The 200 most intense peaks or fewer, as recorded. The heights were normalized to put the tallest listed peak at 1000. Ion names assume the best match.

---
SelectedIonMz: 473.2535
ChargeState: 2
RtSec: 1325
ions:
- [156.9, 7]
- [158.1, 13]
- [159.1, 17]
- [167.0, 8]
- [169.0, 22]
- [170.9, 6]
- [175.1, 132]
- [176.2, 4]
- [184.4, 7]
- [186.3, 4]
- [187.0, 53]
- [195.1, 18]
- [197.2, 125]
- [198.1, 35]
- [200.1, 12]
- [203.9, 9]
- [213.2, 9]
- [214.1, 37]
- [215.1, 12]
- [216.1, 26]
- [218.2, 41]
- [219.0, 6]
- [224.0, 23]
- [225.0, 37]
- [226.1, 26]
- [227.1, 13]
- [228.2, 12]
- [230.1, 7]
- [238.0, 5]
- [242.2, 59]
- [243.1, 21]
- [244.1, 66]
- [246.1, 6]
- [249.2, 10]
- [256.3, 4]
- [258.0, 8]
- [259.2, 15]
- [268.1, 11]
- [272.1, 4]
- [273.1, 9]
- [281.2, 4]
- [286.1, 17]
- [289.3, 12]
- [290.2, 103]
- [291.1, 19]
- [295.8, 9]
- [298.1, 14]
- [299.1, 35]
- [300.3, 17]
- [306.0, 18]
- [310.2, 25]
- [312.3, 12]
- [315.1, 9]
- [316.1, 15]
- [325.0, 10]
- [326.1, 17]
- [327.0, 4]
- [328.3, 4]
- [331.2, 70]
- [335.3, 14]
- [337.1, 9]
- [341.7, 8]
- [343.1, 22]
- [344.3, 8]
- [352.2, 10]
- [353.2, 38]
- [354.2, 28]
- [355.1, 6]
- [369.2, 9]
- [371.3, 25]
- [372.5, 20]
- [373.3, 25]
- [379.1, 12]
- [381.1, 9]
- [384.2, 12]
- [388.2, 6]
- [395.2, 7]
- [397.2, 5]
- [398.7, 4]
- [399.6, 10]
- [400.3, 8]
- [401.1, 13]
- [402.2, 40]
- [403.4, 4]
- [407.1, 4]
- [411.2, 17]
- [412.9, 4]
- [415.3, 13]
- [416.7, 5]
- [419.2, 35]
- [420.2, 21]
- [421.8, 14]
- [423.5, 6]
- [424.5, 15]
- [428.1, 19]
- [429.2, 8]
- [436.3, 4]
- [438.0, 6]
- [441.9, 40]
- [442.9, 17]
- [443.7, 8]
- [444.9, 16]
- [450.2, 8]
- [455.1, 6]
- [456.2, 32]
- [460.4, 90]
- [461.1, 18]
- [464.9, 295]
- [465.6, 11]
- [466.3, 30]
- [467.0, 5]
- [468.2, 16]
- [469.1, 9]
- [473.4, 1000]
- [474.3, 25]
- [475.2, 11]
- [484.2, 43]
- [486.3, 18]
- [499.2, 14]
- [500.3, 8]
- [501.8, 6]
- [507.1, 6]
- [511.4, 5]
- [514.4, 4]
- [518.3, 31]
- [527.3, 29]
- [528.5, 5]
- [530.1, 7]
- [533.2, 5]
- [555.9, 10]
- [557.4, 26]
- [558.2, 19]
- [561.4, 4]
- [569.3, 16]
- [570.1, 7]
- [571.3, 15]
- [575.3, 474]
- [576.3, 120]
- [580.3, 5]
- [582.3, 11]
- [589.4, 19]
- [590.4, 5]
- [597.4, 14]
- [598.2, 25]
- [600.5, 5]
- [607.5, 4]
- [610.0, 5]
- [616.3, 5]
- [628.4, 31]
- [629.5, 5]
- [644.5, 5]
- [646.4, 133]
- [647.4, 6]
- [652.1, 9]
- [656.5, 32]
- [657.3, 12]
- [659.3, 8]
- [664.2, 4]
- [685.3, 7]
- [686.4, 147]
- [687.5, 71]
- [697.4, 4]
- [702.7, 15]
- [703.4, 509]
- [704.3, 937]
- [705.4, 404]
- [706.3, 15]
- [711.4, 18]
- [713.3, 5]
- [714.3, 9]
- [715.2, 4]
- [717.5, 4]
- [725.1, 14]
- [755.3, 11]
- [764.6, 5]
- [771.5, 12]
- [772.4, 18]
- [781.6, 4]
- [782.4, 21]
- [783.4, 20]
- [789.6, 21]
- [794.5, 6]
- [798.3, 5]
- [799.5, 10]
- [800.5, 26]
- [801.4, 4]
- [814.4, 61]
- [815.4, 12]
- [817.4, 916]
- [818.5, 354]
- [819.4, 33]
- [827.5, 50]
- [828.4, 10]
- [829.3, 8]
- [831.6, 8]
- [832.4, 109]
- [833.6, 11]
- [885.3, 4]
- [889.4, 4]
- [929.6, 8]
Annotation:
y1	175.1
y2	290.2
y3	419.2
y4	518.3
y5	575.3
y6	704.3
y7	817.4
b2	242.2
b3	371.3
b5	527.3
b6	656.5
y3-NH3	402.2
y5-H2O	557.4
y6-H2O	686.4
y7-NH3	800.5
b3-H2O	353.2
a2	214.1
a6	628.4
y3-NH3 M+1	403.4
b5 M+1	528.5
y5 M+1	576.3
b6 M+1	657.3
y6-H2O M+1	687.5
y6 M+1	705.4
y7-NH3 M+1	801.4
y7 M+1	818.5
Proposed sequence: KLEGVEDR - 99%
Mass error: -0.3 ppm
Share of listed intensity explained: 47%
Cleavages seen: 7 of 7
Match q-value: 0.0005
Stretches of unproven order: none

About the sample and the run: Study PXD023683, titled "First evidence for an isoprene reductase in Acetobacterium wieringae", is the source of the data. Proteins were digested with trypsin. The instrument was Orbitrap Fusion Lumos, and the fragmentation method was HCD. Expect fragment mass errors of up to 0.5 m/z.